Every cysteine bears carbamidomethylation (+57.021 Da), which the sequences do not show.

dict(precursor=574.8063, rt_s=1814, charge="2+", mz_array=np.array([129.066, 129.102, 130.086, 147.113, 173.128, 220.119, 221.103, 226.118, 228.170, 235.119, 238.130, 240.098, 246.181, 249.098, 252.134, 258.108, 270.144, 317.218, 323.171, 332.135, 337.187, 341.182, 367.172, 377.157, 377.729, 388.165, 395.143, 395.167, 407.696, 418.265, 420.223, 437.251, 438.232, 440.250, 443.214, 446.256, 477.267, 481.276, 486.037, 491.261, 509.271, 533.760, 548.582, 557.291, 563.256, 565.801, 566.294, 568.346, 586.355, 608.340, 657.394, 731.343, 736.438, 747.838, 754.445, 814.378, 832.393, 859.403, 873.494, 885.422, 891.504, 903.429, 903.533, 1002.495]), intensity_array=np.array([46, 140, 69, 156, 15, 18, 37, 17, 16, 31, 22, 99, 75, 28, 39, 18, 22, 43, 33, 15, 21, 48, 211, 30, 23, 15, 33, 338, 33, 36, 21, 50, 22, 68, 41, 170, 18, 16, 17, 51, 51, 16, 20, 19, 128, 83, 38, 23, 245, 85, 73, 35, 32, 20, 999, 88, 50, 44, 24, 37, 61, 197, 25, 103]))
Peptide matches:
1) [+42.0106]-SQHPAPATAVK 0.99
PTMs: acetylation on the N-terminus
Precursor mass error: -0.5 ppm
Intensity explained: 87%
Protein: Rab family GTPase (VPS21, Q59X89)
Organism: Candida albicans
Observed mass: 1147.598 Da
Residues whose order the peaks leave open: S1-Q2, P6-A7
Interpreted peaks: {"y8+": 754.445, "b3+": 395.167, "y6+": 586.355, "a3+": 367.172, "b9+": 903.429, "y9++": 446.256, "y1+": 147.113, "y1-H2O+": 129.102, "b5+": 563.256, "b10+": 1002.495, "b2-H2O+": 240.098, "b8-H2O+": 814.378, "parent-H2O++": 565.801, "y2+": 246.181, "y7+": 657.394, "y1-NH3+": 130.086, "int(PATAV)": 440.250, "y9+": 891.504, "int(PAPATA)": 509.271, "y9-H2O++": 437.251, "b8+": 832.393, "int(APAT)": 341.182, "y3+": 317.218, "b9-H2O++": 443.214, "int(PAT-H2O)": 252.134, "parent-NH3++": 566.294, "b9-H2O+": 885.422, "y4+": 418.265, "b7+": 731.343, "b8-H2O++": 407.696, "y8-H2O+": 736.438, "int(HP)": 235.119, "b3-H2O+": 377.157, "y9-H2O+": 873.494, "y6-H2O+": 568.346, "y8++": 377.729, "int(PAT)": 270.144, "int(PAPAT)": 438.232, "int(PAPA)": 337.187, "b2+": 258.108, "y2-H2O+": 228.170}

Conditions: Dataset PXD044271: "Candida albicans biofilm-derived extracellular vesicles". Sample source (organism): Candida albicans. Biofilm EVs (20 µg protein) lysed in SDS with sonication, TCA precipitated, SP3 bead cleanup, DTT/IAA, Trypsin/Lys-C digestion; nanoLC (PepMap C18) coupled to Q Exactive, data-dependent MS/MS, Mascot search against Swiss-Prot Fungi. Sample conditions: strain: SC5314; material: biofilm-derived extracellular vesicles; medium: RPMI 1640 with HEPES; time: 48 h biofilm growth. For digestion, trypsin was used. Tandem mass spectra were obtained on Q Exactive HF.